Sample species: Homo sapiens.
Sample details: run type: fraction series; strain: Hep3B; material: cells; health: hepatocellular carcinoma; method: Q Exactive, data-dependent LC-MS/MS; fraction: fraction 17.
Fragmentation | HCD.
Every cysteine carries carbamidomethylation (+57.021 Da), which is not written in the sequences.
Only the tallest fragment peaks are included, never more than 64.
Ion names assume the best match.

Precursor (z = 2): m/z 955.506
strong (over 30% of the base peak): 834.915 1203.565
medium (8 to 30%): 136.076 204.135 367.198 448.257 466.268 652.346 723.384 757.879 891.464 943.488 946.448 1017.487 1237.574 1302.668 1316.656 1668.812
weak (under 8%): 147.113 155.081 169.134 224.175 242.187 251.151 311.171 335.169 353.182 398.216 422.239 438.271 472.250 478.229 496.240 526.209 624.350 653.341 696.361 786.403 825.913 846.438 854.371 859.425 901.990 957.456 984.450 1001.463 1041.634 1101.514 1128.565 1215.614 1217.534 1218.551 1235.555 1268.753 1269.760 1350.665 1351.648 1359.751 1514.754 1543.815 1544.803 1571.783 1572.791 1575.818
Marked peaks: {"imm Y": 136.076, "y1": 147.113, "int. PG": 155.081, "y2": 204.135, "b2-18": 224.175, "b2": 242.187, "int. PGPT": 353.182, "y3": 367.198, "int. PGPTL": 466.268, "y4-18": 478.229, "y4": 496.240, "int. PGPTLW": 652.346, "y6": 696.361, "y13^2": 757.879, "y14^2": 786.403, "y15-18^2": 825.913, "y15^2": 834.915, "y7": 859.425, "y16^2": 891.464, "y8": 946.448, "y9": 1017.487, "y10": 1203.565, "y11": 1316.656, "y13": 1514.754, "b14": 1543.815, "y14": 1571.783, "y14 13C": 1572.791, "y15": 1668.812}
Shortlist: {"KLPGPTLWASYSLEYGK": "99%"}
Calculated mass: 1908.9985 Da; Explained intensity: 66%; Protein's organism: Homo sapiens; Measured neutral mass: 1908.997 Da; Stretches of unproven order: P5-T6, S12-L13